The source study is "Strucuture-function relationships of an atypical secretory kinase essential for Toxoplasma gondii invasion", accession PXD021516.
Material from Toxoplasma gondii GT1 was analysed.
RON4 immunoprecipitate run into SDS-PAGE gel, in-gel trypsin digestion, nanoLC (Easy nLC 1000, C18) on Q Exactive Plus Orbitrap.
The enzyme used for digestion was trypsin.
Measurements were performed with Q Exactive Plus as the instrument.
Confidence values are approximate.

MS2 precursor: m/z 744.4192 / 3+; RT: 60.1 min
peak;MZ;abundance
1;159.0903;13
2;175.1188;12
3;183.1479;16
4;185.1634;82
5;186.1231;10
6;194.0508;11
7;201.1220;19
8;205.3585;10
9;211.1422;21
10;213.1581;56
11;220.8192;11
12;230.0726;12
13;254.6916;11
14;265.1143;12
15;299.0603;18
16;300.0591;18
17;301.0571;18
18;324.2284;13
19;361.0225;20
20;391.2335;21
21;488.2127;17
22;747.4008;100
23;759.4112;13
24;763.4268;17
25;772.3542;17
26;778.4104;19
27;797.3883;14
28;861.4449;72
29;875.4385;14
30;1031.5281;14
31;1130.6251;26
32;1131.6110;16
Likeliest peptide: VIYTTAEPLIVAVNPFQDLK (fairly confident)
Matched intensity: 59%
Protein match: Myosin-D (Q9XYF6)
Taxon: Toxoplasma gondii
Measured neutral mass: 2230.236 Da
Ions assigned:
183.1479: int PL-28
185.1634: a2
211.1422: int PL
213.1581: b2
324.2284: int PLI
488.2127: int PFQD
747.4008: y6
778.4104: b7
861.4449: y7
875.4385: b8
1130.6251: y10